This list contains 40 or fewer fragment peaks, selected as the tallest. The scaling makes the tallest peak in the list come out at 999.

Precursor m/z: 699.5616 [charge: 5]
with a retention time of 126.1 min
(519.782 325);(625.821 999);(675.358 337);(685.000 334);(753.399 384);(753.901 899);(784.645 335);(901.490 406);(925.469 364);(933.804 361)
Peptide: DLLQQVPNAHKDWVC(cam)ALGVVPDHPVLLSGC(cam)R
Certainty: 0.60
Next best: -
Peak assignments:
625.821  y11++
901.490  y8+
753.399  y14++
925.469  y17++
675.358  y12++
519.782  y9++

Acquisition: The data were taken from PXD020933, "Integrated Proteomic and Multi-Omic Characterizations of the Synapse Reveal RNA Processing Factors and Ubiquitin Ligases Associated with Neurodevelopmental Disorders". Organisms in this study: Homo sapiens and Mus musculus. Sample details: material: fetal cortex; time: third trimester; extract: postsynaptic density fraction. The proteins had been digested by trypsin. The peptide ions were fragmented by HCD; the mass spectrometer was Q Exactive.